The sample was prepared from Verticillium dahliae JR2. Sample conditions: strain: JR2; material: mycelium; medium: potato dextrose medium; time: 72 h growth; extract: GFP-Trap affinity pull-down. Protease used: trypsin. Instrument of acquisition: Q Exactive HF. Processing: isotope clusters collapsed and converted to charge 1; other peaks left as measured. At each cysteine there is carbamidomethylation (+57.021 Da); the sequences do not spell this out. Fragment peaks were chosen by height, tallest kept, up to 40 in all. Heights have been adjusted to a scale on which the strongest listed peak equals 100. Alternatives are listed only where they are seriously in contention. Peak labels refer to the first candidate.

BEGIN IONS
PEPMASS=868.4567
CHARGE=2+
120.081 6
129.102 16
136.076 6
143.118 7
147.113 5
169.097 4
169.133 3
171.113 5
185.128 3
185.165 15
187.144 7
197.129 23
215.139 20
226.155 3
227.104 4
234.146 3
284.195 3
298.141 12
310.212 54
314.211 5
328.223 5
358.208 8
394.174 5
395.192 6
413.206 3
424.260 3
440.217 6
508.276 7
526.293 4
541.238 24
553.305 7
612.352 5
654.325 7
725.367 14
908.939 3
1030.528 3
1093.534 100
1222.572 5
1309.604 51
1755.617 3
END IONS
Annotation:
mz,ion
1093.53,y10
310.21,b3-18
1309.60,y12
541.24,y4
197.13,b2-18
215.14,b2
129.10,y1-18
725.37,y6
298.14,int. PEA
654.33,y5
187.14,a2
440.22,int. PEAAA
120.08,imm(F)
147.11,y1
1222.57,y11
394.17,y3
328.22,b3
227.10,int. EP
185.13,int. AI
413.21,int. VSEP
234.15,y2
Match: LTLVSEPEAAAIFCSK - probable, 90%
Modified residues: only the fixed ones
Chemical formula: C77H126N18O25S
Calculated monoisotopic mass: 1734.8862 Da
Precursor error: +7.3 ppm
Share of listed intensity explained: 79%
Cleavages seen: 11 of 15
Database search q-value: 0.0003
Protein: Hsp70-like protein (BJF96_g7884, A0A444SA49)
Location: 370-385
Taxon: Verticillium dahliae
Neutral mass: 1734.899 Da
Residues whose order the peaks leave open: L1-T2, P7-A10